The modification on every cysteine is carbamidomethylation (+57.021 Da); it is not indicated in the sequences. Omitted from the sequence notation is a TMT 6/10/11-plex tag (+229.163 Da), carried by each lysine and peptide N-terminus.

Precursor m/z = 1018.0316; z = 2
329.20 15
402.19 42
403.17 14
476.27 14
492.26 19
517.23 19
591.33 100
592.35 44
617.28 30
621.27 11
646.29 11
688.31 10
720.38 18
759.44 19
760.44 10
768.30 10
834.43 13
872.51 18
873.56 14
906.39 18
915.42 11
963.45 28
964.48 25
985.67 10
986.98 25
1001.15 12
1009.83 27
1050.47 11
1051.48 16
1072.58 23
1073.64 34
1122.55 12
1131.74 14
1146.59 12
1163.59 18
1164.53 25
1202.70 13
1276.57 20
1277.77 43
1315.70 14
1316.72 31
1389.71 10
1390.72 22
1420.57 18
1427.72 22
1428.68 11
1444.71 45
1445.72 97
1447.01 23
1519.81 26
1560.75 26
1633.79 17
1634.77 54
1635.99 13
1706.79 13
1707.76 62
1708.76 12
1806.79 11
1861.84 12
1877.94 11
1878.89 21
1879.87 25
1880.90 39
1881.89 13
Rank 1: VFDENESLLLEDNIR
Confidence: 0.99
Alternative assignments: -
Calculated monoisotopic mass: 2034.0472 Da; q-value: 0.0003; Taxon: Homo sapiens; Specificity: one end was not made by the enzyme; Order taken from the database: N13-R15
Fragment assignments: b3 at 591.33 | y12 at 1444.71 | b3 13C at 592.35 | y3 at 402.19 | b6 at 963.45 | y9 at 1072.58 | y12-NH3 at 1427.72 | b9 at 1276.57 | y6 at 759.44 | y4 at 517.23 | b4 at 720.38 | b8 at 1163.59 | y7 at 872.51 | b12 at 1633.79 | b1 at 329.20 | y3 13C at 403.17 | b2 at 476.27 | y11 at 1315.70 | y14 at 1706.79 | b5 at 834.43 | b8-NH3 at 1146.59 | y5 at 646.29 | b7 at 1050.47 | y12-NH3 13C at 1428.68 | b10 at 1389.71 | y8 at 985.67 | y6 13C at 760.44

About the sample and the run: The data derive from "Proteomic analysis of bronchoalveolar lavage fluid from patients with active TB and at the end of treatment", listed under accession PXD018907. The material is from Homo sapiens. BALF supernatant filtered, concentrated, albumin/IgG depleted, acetone precipitated, FASP trypsin digestion, TMT 10-plex labelling, pooled, C18 StageTip high-pH fractionation (10 fractions); nanoLC C18, Orbitrap Fusion Lumos, positive DDA SPS-MS3. Sample conditions: material: bronchoalveolar lavage fluid supernatant; mixed groups: active TB pretreatment and end of treatment in one TMT set; extract: albumin and IgG depleted, C18 StageTip fractionated peptides; fraction: fraction 3. The sample was digested using trypsin. The fragmentation method was CID, and the measurements were made on Orbitrap Fusion Lumos. Expect fragment mass errors of up to 0.5 m/z.